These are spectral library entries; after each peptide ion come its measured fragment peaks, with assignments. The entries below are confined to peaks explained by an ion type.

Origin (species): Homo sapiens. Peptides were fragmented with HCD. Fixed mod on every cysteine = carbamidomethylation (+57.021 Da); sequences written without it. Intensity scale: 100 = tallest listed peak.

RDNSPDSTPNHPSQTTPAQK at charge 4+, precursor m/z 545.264
110.072 (rel. 22) imm(H), 129.103 (rel. 5) y1-H2O, 147.113 (rel. 5) y1
212.104 (rel. 5) int. PN, 213.089 (rel. 32) int. PD, 258.147 (rel. 12) y2-NH3
272.137 (rel. 7) b2, 275.173 (rel. 6) y2, 285.638 (rel. 4) b5²⁺
297.158 (rel. 12) int. PAQ, 334.143 (rel. 5) b6-H2O²⁺, 334.642 (rel. 5) b6-NH3²⁺
349.162 (rel. 22) int. PNH, 369.155 (rel. 5) b3-NH3, 386.181 (rel. 24) b3
428.188 (rel. 13) b8-H2O²⁺, 443.264 (rel. 49) y4, 445.219 (rel. 37) a4
455.203 (rel. 22) b4-H2O, 456.193 (rel. 5) b4-NH3, 473.214 (rel. 100) b4
479.257 (rel. 15) y9²⁺, 538.784 (rel. 7) y10-H2O²⁺, 547.788 (rel. 11) y10²⁺
604.807 (rel. 5) y11²⁺, 644.328 (rel. 5) y12-H2O²⁺, 644.829 (rel. 24) y12-NH3²⁺
653.337 (rel. 98) y12²⁺, 685.293 (rel. 45) b6, 703.853 (rel. 4) y13²⁺
747.374 (rel. 16) y14²⁺, 754.316 (rel. 29) b7-H2O, 772.324 (rel. 10) b7
796.380 (rel. 4) y15-NH3²⁺, 796.883 (rel. 4) y15-NH3²⁺+i, 804.888 (rel. 13) y15²⁺
842.451 (rel. 4) y8-H2O, 957.508 (rel. 47) y9
Estimated confidence: 99%

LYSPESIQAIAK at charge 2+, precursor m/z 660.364
101.071 (rel. 9) imm(Q), 129.102 (rel. 37) y1-H2O, 130.086 (rel. 26) y1-NH3
136.076 (rel. 74) imm(Y), 147.113 (rel. 40) y1, 157.097 (rel. 17) int. SP-CO
157.134 (rel. 9) int. AI-CO, 185.092 (rel. 12) int. SP, 185.129 (rel. 8) int. AI
199.108 (rel. 10) int. PE-CO, 200.103 (rel. 12) int. QA, 200.140 (rel. 7) y2-H2O
201.124 (rel. 16) y2-NH3, 218.150 (rel. 25) y2, 227.103 (rel. 18) int. PE
249.160 (rel. 100) a2, 251.102 (rel. 12) int. YS, 277.155 (rel. 60) b2
296.124 (rel. 12) int. SPE-H2O, 314.134 (rel. 11) int. SPE, 331.235 (rel. 6) y3
364.187 (rel. 17) b3, 400.218 (rel. 7) int. SIQA, 402.273 (rel. 10) y4
478.774 (rel. 82) y9²⁺, 513.287 (rel. 24) y10-H2O²⁺, 522.291 (rel. 24) y10²⁺
530.330 (rel. 10) y5, 626.313 (rel. 10) int. PESIQA, 643.413 (rel. 9) y6
730.446 (rel. 42) y7, 859.488 (rel. 21) y8, 956.543 (rel. 66) y9
1043.571 (rel. 58) y10
Estimated confidence: 99%

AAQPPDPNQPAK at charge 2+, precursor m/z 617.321
115.088 (rel. 14) a2, 129.104 (rel. 9) y1-H2O, 130.087 (rel. 5) y1-NH3
143.083 (rel. 21) b2, 147.114 (rel. 9) y1, 169.098 (rel. 2) int. PA
185.094 (rel. 2) int. PD-CO, 195.115 (rel. 6) int. PP, 200.106 (rel. 3) int. AQ
212.105 (rel. 2) int. PN, 213.089 (rel. 13) int. PD, 218.152 (rel. 2) y2
271.142 (rel. 10) b3, 310.142 (rel. 12) int. PPD, 315.206 (rel. 24) y3
340.164 (rel. 8) int. PNQ, 426.240 (rel. 3) y4-NH3, 433.726 (rel. 19) y8²⁺
443.269 (rel. 14) y4, 482.253 (rel. 100) y9²⁺, 537.278 (rel. 6) y10-H2O²⁺
552.248 (rel. 2) int. PDPNQ, 637.340 (rel. 3) y6-NH3, 649.300 (rel. 18) int. PPDPNQ
654.363 (rel. 75) y6, 769.388 (rel. 9) y7, 866.446 (rel. 25) y8
945.486 (rel. 2) y9-H2O, 963.498 (rel. 83) y9, 1074.537 (rel. 2) y10-NH3
Estimated confidence: 99%

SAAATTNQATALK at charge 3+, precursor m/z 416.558
115.087 (rel. 13) int. AA-CO, 129.103 (rel. 23) y1-H2O, 130.087 (rel. 25) y1-NH3
131.082 (rel. 100) a2, 143.082 (rel. 16) int. AA, 145.098 (rel. 7) int. AT-CO
147.113 (rel. 45) y1, 155.082 (rel. 3) int. AT-H2O, 159.077 (rel. 67) b2
173.093 (rel. 18) int. AT, 185.093 (rel. 14) int. TT-H2O, 203.104 (rel. 5) int. TT
212.105 (rel. 3) b3-H2O, 216.098 (rel. 3) int. TN, 226.119 (rel. 23) int. AAT-H2O
230.114 (rel. 41) b3, 242.188 (rel. 4) y2-H2O, 243.110 (rel. 4) int. NQ
244.130 (rel. 12) int. AAT, 260.197 (rel. 25) y2, 283.142 (rel. 4) b4-H2O
301.152 (rel. 19) b4, 331.235 (rel. 28) y3, 384.190 (rel. 20) b5-H2O
402.201 (rel. 4) b5, 432.282 (rel. 66) y4, 485.238 (rel. 15) b6-H2O
485.305 (rel. 3) y5-H2O, 503.321 (rel. 61) y5, 613.363 (rel. 3) y6-H2O
614.351 (rel. 21) y6-NH3, 631.376 (rel. 23) y6, 728.400 (rel. 6) y7-NH3
745.423 (rel. 20) y7, 829.451 (rel. 5) y8-NH3, 846.469 (rel. 17) y8
Estimated confidence: 99%

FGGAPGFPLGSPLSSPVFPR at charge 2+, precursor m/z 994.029
155.082 (rel. 22) int. PG, 169.098 (rel. 4) int. AP, 175.119 (rel. 11) y1
183.150 (rel. 8) int. PL-CO, 201.124 (rel. 10) int. LS, 205.098 (rel. 4) b2
211.145 (rel. 5) int. PL, 226.119 (rel. 3) int. GAP, 255.146 (rel. 3) y2-NH3
262.118 (rel. 18) b3, 272.171 (rel. 10) y2, 302.150 (rel. 18) int. PGF
305.160 (rel. 3) a4, 333.156 (rel. 4) b4, 399.203 (rel. 3) int. PGFP
402.213 (rel. 3) y3-NH3, 459.237 (rel. 3) a6, 487.231 (rel. 6) b6
606.304 (rel. 15) a7, 615.360 (rel. 11) y5, 616.283 (rel. 3) b7-H2O
634.300 (rel. 16) b7, 677.381 (rel. 4) y13²⁺, 677.878 (rel. 4) y13²⁺+i
702.403 (rel. 3) y6, 789.426 (rel. 6) y7, 999.569 (rel. 43) y9
1086.606 (rel. 16) y10, 1143.615 (rel. 32) y11, 1336.738 (rel. 5) y13-NH3
1353.752 (rel. 100) y13, 1654.885 (rel. 4) y16, 1655.896 (rel. 5) y16+i
Estimated confidence: 99%

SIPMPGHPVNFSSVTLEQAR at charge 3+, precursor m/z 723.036
110.071 (rel. 16) imm(H), 120.081 (rel. 4) imm(F), 173.128 (rel. 86) a2
175.119 (rel. 4) y1, 201.105 (rel. 48) int. PM-CO, 201.123 (rel. 17) b2
229.100 (rel. 28) int. PM, 292.140 (rel. 29) int. PGH, 311.171 (rel. 3) int. PVN
374.213 (rel. 11) y3, 423.178 (rel. 4) int. MPGH, 488.261 (rel. 5) int. PGHPV
503.256 (rel. 26) y4, 520.233 (rel. 26) int. PMPGH, 602.306 (rel. 6) int. PGHPVN
616.341 (rel. 23) y5, 656.330 (rel. 4) y18³⁺, 667.318 (rel. 6) b13-H2O²⁺
717.388 (rel. 58) y6, 783.900 (rel. 7) y14-H2O²⁺, 784.405 (rel. 7) y14-H2O²⁺+i
792.911 (rel. 8) y14²⁺, 816.458 (rel. 15) y7, 860.941 (rel. 7) y16-H2O²⁺
861.434 (rel. 10) y16-NH3²⁺, 869.946 (rel. 100) y16²⁺, 903.490 (rel. 22) y8
935.464 (rel. 11) y17²⁺, 983.992 (rel. 44) y18²⁺, 990.518 (rel. 19) y9
1137.589 (rel. 7) y10, 1251.631 (rel. 16) y11, 1350.704 (rel. 4) y12
1447.752 (rel. 45) y13
Estimated confidence: 99%